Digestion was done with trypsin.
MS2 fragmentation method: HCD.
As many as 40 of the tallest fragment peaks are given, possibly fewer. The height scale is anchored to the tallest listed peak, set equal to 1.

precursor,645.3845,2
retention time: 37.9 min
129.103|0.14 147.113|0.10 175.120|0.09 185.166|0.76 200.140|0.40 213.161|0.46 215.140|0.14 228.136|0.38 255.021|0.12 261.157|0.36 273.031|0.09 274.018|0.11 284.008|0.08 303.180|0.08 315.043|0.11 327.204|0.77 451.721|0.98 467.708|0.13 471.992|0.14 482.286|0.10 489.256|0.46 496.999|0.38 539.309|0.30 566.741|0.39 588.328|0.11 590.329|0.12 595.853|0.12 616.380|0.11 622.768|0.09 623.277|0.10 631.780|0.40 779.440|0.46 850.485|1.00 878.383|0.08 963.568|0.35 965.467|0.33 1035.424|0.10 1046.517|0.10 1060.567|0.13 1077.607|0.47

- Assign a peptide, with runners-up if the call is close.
  VLNLAYNKINK
Certainty: 0.99

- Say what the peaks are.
  129.103 -> y1-H2O; 147.113 -> y1; 185.166 -> a2; 200.140 -> internal LN-CO; 213.161 -> b2; 228.136 -> internal LN; 261.157 -> y2; 327.204 -> b3; 482.286 -> y8++; 539.309 -> y9++; 595.853 -> y10++; 616.380 -> y5; 779.440 -> y6; 850.485 -> y7; 963.568 -> y8; 1077.607 -> y9

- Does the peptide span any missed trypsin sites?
  Missed after K8; count 1.

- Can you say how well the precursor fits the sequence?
  Since the calculated m/z is 645.3824, the error works out to +3.2 ppm.

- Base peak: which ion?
  m/z 850.485 = y7; the last 7 residues (AYNKINK), charge 1+.